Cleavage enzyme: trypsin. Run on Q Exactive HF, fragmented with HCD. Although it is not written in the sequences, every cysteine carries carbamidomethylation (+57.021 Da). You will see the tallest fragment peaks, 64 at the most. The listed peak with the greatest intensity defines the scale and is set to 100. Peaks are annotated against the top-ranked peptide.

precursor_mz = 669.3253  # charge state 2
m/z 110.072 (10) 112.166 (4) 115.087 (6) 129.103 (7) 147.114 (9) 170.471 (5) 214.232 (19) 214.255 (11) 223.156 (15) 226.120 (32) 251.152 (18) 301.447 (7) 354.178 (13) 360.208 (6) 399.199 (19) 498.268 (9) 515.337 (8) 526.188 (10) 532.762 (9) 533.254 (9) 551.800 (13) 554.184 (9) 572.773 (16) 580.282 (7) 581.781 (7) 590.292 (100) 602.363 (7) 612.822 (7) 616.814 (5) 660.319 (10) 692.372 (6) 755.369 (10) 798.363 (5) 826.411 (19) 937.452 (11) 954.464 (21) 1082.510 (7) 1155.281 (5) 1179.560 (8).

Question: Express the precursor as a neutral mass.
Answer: (m/z − 1.00728) × 2 = 1336.636 Da.

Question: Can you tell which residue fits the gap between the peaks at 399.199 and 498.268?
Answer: For a gap of 99.069, the match is valine (V), with residue mass 99.068.

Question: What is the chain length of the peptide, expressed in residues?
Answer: The peptide is 12 residues long.

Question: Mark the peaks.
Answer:
* 147.11 = y1 +K
* 399.20 = y3 +HD
* 498.27 = y4 +V
* 755.37 = y6 +QE
* 826.41 = y7 +A
* 954.46 = y8 +Q
* 590.29 = y10++ +PQ
* 129.10 = y1-H2O
* 532.76 = y9-H2O++
* 533.25 = y9-NH3++
* 581.78 = y10-NH3++
* 660.32 = precursor-H2O++
* 226.12 = internal PQ
* 354.18 = internal PQQ
* 110.07 = Imm-H

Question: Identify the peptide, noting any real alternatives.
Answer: ASPQQAQEVHDK
Probability: 99%

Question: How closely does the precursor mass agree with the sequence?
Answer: The expected m/z is 669.3258, making the error -0.8 ppm.